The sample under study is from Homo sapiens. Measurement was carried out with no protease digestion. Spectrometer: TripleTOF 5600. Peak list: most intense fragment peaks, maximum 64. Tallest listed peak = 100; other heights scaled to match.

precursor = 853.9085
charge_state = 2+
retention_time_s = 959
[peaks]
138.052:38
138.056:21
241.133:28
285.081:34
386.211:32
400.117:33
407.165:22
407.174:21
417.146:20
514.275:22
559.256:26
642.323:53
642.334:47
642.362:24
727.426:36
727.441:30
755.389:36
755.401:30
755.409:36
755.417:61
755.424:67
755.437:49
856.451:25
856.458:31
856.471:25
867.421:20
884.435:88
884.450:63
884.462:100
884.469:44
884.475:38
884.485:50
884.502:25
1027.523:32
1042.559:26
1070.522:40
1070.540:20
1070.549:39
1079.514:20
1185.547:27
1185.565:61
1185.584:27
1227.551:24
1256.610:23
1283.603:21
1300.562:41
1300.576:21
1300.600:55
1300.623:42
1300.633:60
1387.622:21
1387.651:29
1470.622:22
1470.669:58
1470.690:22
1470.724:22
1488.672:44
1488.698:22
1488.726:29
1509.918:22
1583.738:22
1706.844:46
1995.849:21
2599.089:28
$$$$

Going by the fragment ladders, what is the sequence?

Precursor: m/z 853.9085; charge: 2+; neutral mass: 1705.802 Da.

b ions read from the N-terminal end; the starting point is a proton (1.007):
b? 386.211: +385.204 = an unresolved gap
b? 514.275: +128.064 = Q
b? 642.334: +128.059 = Q
b? 755.417: +113.083 = L/I
b? 884.462: +129.045 = E
b? 1070.540: +186.078 = W
b? 1185.565: +115.025 = D
b? 1300.600: +115.035 = D
b? 1387.622: +87.022 = S
b? 1488.672: +101.050 = T
From the end of the b ladder to the whole peptide (MH+, less water): 200.13 = a gap that may be L/I + S, or T + V (this step gives no order)

So far the sequence reads [385.204 Da]QQLEWDDST[200.13 Da], with masses in place of the unread parts. Leu and Ile weigh the same, so both are written L.

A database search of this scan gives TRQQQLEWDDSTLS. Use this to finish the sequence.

TRQ accounts for the 385.204 gap (calc. 385.207).
LS accounts for the 200.13 gap (calc. 200.116).
Whole peptide: calculated 1705.791 Da, measured 1705.802.

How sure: 99%
Labelled peaks: 241.133 b2-NH3+ | 386.211 b3+ | 514.275 b4+ | 642.334 b5+ | 727.426 a6+ | 755.417 b6+ | 856.471 a7+ | 884.462 b7+ | 1070.540 b8+ | 1185.565 b9+ | 1300.600 b10+ | 1387.622 b11+ | 1470.669 b12-H2O+ | 1488.672 b12+ | 1583.738 b13-H2O+